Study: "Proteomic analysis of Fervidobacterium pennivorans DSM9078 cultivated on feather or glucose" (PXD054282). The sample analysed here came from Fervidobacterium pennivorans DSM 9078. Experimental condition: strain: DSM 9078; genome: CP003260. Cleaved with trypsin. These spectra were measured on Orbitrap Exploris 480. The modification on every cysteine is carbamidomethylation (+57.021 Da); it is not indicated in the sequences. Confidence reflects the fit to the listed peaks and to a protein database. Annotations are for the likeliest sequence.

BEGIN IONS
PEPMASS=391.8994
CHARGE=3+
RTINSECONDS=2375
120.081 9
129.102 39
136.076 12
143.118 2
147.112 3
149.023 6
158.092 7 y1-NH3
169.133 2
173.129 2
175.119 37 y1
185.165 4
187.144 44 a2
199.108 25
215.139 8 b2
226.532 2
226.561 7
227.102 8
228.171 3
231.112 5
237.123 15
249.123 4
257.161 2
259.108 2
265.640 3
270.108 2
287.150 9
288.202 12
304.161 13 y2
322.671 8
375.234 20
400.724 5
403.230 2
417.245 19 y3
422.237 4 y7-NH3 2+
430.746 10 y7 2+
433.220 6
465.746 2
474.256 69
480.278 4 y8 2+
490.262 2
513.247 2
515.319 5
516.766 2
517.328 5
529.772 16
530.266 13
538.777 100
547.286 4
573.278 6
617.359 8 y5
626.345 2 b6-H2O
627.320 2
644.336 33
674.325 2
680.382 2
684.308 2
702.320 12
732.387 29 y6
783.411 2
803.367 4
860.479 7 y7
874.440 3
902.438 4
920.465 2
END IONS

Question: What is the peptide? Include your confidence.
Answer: TLVKDSLLER
Match probability: 99%

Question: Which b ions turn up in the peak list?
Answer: b2.

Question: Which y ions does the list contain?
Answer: y1, y2, y3, y5, y6, y7 and y8.

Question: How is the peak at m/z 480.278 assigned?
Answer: The peak at m/z 480.278 belongs to y8 2+, i.e. the last 8 residues (VKDSLLER), charge 2+.

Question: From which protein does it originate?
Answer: O-methyltransferase (Ferpe_2040, H9UEZ4), residues 250 to 259.